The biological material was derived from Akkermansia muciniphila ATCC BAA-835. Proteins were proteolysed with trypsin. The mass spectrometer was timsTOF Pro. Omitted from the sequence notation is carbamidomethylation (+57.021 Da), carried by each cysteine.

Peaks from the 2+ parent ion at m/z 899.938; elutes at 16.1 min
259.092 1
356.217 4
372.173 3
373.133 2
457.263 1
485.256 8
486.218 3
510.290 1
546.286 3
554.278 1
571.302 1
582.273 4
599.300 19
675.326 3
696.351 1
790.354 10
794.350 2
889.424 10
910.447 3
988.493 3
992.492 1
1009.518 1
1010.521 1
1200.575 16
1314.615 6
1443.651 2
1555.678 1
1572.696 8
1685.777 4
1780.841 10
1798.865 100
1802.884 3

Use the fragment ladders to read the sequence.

The precursor's neutral mass is 1797.861 Da, given m/z 899.938 and charge 2+.

y series, reading in from the C-terminus, initial value water plus a proton (19.018):
y(n) 546.286: +527.268 = an unresolved gap
y(n) 675.326: +129.040 = E
y(n) 790.354: +115.028 = D
y(n) 889.424: +99.070 = V
y(n) 988.493: +99.069 = V
y(n) 1200.575: +212.082 = a gap consistent with D + P
y(n) 1314.615: +114.040 = N
y(n) 1443.651: +129.036 = E
y(n) 1572.696: +129.045 = E
y(n) 1685.777: +113.081 = L/I
Remaining mass between the last y ion and MH+: 113.09 = L/I

Beginning at a proton (1.007), read the b ions from the N-terminus:
b(n) 356.217: +355.210 = an unresolved gap
b(n) 485.256: +129.039 = E
b(n) 599.300: +114.044 = N
b(n) 696.351: +97.051 = P
b(n) 910.447: +214.096 = a gap consistent with D + V
b(n) 1009.518: +99.071 = V

From b 696.351, y 988.493 and the neutral mass: 115.03 = D

From these steps alone: LLEENPDVVDE(527.268 Da). I and L are not distinguished.

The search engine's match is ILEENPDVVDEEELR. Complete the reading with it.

Gap 527.268 -> EELR (527.270)
Total: 1797.863 Da calculated, 1797.861 Da from the precursor.

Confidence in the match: near certain
Matched peaks:
mz,ion
1798.865,p
599.300,b5
1200.575,y10
889.424,y7
790.354,y6
1572.696,y13
485.256,b4
1314.615,y11
1685.777,y14
356.217,b3
582.273,b5-NH3
675.326,y5
486.218,int LEEN
910.447,b8
988.493,y8
372.173,int LEE
546.286,y4
1443.651,y12
794.350,b7-NH3
373.133,int EEN
571.302,a5
1010.521,b9 13C
696.351,b6
992.492,b9-NH3
1009.518,b9
259.092,int EE
1555.678,y13-NH3
457.263,a4